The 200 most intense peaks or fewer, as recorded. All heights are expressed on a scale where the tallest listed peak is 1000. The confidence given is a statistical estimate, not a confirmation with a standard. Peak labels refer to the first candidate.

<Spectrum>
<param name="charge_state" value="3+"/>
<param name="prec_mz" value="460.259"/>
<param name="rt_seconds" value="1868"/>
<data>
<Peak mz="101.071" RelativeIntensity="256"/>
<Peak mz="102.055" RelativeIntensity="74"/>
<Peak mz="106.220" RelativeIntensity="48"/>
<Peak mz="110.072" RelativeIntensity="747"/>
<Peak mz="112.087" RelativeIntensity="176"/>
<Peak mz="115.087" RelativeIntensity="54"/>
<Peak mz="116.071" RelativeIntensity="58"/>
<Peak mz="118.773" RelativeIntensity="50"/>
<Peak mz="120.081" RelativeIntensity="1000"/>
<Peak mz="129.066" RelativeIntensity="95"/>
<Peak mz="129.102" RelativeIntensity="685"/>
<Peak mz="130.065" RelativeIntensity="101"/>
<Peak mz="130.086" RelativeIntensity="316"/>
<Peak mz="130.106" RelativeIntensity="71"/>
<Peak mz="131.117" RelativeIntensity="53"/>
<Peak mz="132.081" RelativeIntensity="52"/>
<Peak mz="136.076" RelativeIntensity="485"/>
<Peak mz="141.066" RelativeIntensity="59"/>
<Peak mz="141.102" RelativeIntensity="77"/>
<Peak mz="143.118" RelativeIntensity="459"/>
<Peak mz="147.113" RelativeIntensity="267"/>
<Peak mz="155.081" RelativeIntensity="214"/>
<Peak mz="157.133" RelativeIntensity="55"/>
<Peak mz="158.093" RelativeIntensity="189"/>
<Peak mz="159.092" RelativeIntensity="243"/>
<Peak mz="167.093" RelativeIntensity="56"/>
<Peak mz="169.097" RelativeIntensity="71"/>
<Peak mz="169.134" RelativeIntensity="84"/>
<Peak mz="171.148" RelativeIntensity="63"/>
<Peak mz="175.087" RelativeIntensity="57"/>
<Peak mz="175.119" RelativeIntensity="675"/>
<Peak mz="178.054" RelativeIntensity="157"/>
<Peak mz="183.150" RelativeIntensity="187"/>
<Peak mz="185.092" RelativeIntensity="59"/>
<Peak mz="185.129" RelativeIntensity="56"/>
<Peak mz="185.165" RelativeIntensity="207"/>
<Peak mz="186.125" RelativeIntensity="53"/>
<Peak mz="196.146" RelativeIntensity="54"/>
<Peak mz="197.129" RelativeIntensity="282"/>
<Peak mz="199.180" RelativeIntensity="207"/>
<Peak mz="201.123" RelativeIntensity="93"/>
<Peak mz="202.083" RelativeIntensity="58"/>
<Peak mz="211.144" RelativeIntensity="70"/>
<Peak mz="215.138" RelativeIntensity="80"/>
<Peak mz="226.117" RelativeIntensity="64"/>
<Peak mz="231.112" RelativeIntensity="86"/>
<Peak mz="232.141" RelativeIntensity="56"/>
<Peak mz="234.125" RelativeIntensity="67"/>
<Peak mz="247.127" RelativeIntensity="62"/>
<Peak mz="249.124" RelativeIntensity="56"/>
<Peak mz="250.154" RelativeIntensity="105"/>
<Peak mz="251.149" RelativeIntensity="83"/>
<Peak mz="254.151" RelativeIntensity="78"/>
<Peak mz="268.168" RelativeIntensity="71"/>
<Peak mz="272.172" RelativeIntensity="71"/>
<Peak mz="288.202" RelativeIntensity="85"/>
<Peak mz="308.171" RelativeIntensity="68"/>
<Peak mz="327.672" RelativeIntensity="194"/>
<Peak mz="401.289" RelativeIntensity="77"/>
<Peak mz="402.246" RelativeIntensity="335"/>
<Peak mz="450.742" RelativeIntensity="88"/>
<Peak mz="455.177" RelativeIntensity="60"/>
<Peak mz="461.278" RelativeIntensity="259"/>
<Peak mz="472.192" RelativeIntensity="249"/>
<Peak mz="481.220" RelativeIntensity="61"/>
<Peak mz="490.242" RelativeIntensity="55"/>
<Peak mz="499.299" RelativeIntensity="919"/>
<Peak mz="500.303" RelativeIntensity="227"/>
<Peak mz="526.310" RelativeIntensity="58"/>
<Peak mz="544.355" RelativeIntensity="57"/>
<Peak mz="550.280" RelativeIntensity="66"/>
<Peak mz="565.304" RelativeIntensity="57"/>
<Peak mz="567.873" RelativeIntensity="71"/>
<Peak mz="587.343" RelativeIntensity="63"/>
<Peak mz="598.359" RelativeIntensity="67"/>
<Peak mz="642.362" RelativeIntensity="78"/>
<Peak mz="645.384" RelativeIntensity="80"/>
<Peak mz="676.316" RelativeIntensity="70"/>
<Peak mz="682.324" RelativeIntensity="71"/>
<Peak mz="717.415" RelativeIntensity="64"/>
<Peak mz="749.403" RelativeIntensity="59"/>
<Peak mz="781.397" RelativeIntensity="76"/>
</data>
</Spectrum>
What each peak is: 175.119 [y1] | 232.141 [y2] | 402.246 [y4] | 499.299 [y5] | 250.154 [y5^2+] | 598.359 [y6] | 472.192 [b3] | 682.324 [b5] | 781.397 [b6] | 158.093 [y1-NH3] | 565.304 [b10-H2O^2+] | 254.151 [internal-VPG] | 268.168 [internal-PGL] | 110.072 [H immonium] | 112.087 [R-NH3 immonium] | 136.076 [Y immonium] | 500.303 [y5 13C]
Sequence: [Carbamidomethyl]-NYHPIVVPGLGR
Confidence in the match: low
Other candidates: NYH[Carbamidomethyl]PIVVPGLGR (very low)
Positional isomers that this scan does not fully resolve.
Observed mass: 1377.755 Da

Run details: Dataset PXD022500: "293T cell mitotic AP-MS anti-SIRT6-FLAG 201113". Taxonomy: Homo sapiens. Sample details: strain: HEK293T; material: cells; treatment: paclitaxel (mitotic arrest); time: mitosis; medium: DMEM with 10% fetal bovine serum; extract: anti-FLAG immunoprecipitation, in-gel digest. For digestion, trypsin was used. Spectra were acquired by HCD fragmentation; the instrument was Q Exactive HF.